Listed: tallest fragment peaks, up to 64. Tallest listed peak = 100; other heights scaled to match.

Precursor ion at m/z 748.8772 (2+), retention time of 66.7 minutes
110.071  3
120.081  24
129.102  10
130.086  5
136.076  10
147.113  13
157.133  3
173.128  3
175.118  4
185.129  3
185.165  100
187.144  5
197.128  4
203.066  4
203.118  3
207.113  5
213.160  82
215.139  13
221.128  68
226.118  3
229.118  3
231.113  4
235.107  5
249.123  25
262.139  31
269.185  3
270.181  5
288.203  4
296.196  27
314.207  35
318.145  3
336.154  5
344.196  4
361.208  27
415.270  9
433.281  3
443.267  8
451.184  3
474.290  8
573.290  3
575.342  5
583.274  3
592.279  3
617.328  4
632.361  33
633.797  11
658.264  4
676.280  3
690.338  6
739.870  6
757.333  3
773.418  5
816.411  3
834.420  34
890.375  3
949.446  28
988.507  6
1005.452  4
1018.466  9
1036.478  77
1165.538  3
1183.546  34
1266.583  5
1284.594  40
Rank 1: VLTFSDSN[Deamidated]GTIVDK
Estimated confidence: 98%
Could also be: n/a
Calculated monoisotopic mass: 1495.7406 Da
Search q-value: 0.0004
Neutral mass: 1495.740 Da
Residues whose order the peaks leave open: V1-L2, S7-N8
Interpreted peaks:
| m/z | ion |
|---|---|
| 120.081 | imm. F |
| 129.102 | y1-H2O |
| 130.086 | y1-NH3 |
| 147.113 | y1 |
| 185.165 | a2 |
| 187.144 | internal-LT-CO |
| 197.128 | internal-LT-H2O |
| 203.066 | internal-SD |
| 207.113 | internal-FS-CO |
| 213.160 | b2 |
| 215.139 | internal-LT |
| 221.128 | internal-TF-CO |
| 231.113 | internal-TF-H2O |
| 235.107 | internal-FS |
| 249.123 | internal-TF |
| 262.139 | y2 |
| 296.196 | b3-H2O |
| 314.207 | b3 |
| 318.145 | internal-TFS-H2O |
| 336.154 | internal-TFS |
| 361.208 | y3 |
| 443.267 | b4-H2O |
| 451.184 | internal-TFSD |
| 474.290 | y4 |
| 575.342 | y5 |
| 583.274 | y11-H2O(2+) |
| 592.279 | y11(2+) |
| 632.361 | y6 |
| 633.797 | y12-H2O(2+) |
| 690.338 | y13-H2O(2+) |
| 739.870 | precursor-H2O(2+) |
| 816.411 | y8-H2O |
| 834.420 | y8 |
| 949.446 | y9 |
| 1005.452 | b10-H2O |
| 1018.466 | y10-H2O |
| 1036.478 | y10 |
| 1165.538 | y11-H2O |
| 1183.546 | y11 |
| 1266.583 | y12-H2O |
| 1284.594 | y12 |

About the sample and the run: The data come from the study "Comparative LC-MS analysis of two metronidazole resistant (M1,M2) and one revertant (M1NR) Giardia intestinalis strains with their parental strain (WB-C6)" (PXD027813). Source organism: Giardia lamblia ATCC 50803. Peptides were produced with trypsin as the protease. Fragment spectra were generated by HCD and measured on Q Exactive Plus.